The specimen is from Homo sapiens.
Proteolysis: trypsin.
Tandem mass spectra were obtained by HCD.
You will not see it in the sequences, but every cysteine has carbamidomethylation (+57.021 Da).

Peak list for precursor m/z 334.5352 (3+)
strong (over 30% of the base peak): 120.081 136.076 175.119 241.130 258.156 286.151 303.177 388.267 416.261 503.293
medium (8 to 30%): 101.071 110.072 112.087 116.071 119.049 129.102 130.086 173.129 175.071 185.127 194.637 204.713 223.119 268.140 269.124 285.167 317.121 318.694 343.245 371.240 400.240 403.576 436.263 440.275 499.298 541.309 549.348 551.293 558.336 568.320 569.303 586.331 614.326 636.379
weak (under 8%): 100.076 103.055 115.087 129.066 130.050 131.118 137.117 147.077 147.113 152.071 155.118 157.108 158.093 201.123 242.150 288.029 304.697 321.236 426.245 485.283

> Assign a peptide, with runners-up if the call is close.
TRLQSLQR (prob. 99%)

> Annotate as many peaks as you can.
y1 = 175.119, y2 = 303.177, y3 = 416.261, y4 = 503.293, b2 = 258.156, b3 = 371.240, b4 = 499.298, b5 = 586.331, y1-H2O = 157.108, y1-NH3 = 158.093, y2-H2O = 285.167, y2-NH3 = 286.151, y4-H2O = 485.283, y5-NH3 = 614.326, b2-NH3 = 241.130, b5-H2O = 568.320, b5-NH3 = 569.303, a3 = 343.245, a5 = 558.336, internal SL-CO = 173.129, internal SL = 201.123, internal LQ = 242.150, Q immonium = 101.071, R-NH3 immonium = 112.087

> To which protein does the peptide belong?
Mitochondrial glutamate carrier 1 (SLC25A22, Q9H936), residues 251 to 258.